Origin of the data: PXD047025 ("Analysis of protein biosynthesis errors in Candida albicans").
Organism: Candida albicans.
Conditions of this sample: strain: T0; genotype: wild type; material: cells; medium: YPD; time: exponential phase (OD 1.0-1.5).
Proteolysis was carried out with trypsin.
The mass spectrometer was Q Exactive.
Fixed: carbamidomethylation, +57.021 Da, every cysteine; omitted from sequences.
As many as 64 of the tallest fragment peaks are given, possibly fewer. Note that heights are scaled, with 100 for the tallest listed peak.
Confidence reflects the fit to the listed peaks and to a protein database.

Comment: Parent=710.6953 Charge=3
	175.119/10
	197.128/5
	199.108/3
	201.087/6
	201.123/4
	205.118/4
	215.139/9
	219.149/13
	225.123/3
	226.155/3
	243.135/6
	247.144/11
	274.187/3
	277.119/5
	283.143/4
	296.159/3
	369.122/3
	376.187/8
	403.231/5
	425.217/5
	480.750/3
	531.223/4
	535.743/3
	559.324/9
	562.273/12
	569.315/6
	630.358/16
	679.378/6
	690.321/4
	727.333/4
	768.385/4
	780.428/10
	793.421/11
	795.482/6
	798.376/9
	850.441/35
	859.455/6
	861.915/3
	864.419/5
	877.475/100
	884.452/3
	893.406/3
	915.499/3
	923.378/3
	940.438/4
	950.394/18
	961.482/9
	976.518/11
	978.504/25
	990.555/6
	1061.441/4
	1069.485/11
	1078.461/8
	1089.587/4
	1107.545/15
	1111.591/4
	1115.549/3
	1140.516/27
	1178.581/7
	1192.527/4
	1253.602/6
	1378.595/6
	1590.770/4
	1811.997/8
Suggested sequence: GPSTPKAEDGEALPTYLLDR
Probability: 0.90
Modified residues: none | Molecular formula: C93H148N24O33 | Monoisotopic mass: 2129.0641 Da | Mass error: +0.0 ppm | Share of listed intensity explained: 37% | Backbone bonds with an ion: 9 of 19 | Protein match: Ribosome biogenesis protein C3_06160C_A (CAALFM_C306160CA, P0CU36) | Location: 75-94 | Organism: Candida albicans
Peak identities:
y7+	877.475
b12+	1140.516
b11+	1069.485
y1+	175.119
y6+	780.428
b8-NH3++	376.187
y8+	990.555
b13+	1253.602
y7-H2O+	859.455
y5+	679.378
y3+	403.231
b17++	864.419
b8+	768.385
b10+	940.438
Further peaks fit a co-eluting peptide: ELAEQGYAGVEVR/2 at m/z 710.86, with b2+ 243.135, y2+ 274.187, y5+ 559.324, y6+ 630.358, y7+ 793.421, y8+ 850.441, y9+ 978.504, y10+ 1107.545, y11+ 1178.581